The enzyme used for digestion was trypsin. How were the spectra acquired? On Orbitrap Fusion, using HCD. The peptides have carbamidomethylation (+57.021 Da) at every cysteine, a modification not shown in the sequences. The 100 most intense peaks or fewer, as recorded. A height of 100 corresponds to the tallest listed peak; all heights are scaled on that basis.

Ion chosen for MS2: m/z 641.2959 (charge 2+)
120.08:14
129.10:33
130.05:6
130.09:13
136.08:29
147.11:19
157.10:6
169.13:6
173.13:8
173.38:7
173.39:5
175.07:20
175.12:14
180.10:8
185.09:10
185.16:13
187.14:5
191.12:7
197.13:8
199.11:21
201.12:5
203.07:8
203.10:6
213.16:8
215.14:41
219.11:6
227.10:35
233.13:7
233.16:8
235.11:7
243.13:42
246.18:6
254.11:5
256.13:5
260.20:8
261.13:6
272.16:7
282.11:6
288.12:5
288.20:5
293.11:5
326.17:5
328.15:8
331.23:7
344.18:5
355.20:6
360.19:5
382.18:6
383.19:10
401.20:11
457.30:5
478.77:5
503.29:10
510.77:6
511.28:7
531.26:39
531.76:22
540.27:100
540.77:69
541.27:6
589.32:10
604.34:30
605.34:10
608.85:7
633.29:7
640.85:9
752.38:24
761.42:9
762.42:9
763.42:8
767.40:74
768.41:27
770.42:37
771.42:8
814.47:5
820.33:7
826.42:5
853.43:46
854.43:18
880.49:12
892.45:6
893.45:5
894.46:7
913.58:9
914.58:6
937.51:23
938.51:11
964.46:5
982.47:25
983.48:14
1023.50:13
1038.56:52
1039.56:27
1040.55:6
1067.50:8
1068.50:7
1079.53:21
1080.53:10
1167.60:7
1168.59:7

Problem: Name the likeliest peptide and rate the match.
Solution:
1. DSPETYEEALK | confident, 99%

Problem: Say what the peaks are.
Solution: y1-H2O (129.10), y1-NH3 (130.09), imm. Y (136.08), y1 (147.11), a2 (175.07), b2 (203.07), y2 (260.20), b3-H2O (282.11), int. PET (328.15), y3 (331.23), y9-H2O++ (531.26), y9-H2O++ M+1 (531.76), y9++ (540.27), y9++ M+1 (540.77), y9++ M+2 (541.27), y5 (589.32), y6 (752.38), y7 (853.43), y7 M+1 (854.43), y8-H2O (964.46), y8 (982.47), y8 M+1 (983.48), y9 (1079.53), y9 M+1 (1080.53)

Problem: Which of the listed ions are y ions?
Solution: y1, y2, y3, y5, y6, y7, y8 and y9.

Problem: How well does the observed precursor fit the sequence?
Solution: The calculated m/z is 641.2959, so the error is 0.0 ppm.